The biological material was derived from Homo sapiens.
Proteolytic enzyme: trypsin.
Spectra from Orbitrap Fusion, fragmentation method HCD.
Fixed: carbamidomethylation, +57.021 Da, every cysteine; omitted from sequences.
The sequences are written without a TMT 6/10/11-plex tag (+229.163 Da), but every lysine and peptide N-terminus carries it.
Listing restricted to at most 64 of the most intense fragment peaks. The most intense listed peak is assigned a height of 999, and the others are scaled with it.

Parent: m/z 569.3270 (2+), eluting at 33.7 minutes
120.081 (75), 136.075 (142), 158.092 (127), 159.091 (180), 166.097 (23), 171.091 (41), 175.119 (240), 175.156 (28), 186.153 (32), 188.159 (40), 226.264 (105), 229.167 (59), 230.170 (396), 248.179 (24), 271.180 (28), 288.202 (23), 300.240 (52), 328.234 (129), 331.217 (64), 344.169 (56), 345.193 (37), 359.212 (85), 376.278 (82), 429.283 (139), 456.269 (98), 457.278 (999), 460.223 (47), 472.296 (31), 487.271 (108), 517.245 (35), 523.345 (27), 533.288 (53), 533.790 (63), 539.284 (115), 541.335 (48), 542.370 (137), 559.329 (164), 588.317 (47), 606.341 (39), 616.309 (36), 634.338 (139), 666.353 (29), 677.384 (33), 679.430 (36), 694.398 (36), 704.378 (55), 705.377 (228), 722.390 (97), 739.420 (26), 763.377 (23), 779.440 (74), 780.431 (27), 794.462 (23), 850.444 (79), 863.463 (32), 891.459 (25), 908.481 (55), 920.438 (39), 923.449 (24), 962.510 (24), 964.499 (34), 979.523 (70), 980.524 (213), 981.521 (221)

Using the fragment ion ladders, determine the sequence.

The precursor sits at m/z 569.3270 with charge 2+, so the neutral mass is 1136.639 Da.

y ions, from the C-terminus, starting at water plus a proton (19.018):
y1 175.119: +156.101 = R
y2 288.202: +113.083 = L/I
y? 666.353: +378.151 = a gap that this step does not resolve
y? 779.440: +113.087 = L/I
The gap from the last y ion to the whole peptide (MH+) is 358.21, which corresponds to E with the terminal +229.16

Reading the b ions from the N-terminus, with a proton (1.007) as the start:
b1 359.212: +358.205 = E with the terminal +229.16
b2 472.296: +113.084 = L/I
b3 559.329: +87.033 = S
b4 722.390: +163.061 = Y
b5 850.444: +128.054 = Q
Interval from the last b ion to the full peptide (MH+ less H2O): 269.19 = a gap that could be L/I + R

Assigned peptide ELSYQIR, theoretical mass 1136.639 Da. The steps do not tell L from I, so the letters chosen there are not shown by the ladders.

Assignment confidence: near certain
Marked peaks: 136.075 (immonium Y), 158.092 (y1-NH3), 175.119 (y1), 230.170 (whole tag), 288.202 (y2), 331.217 (a1), 359.212 (b1), 472.296 (b2), 559.329 (b3), 666.353 (y5), 694.398 (a4), 704.378 (b4-H2O), 722.390 (b4), 779.440 (y6), 850.444 (b5)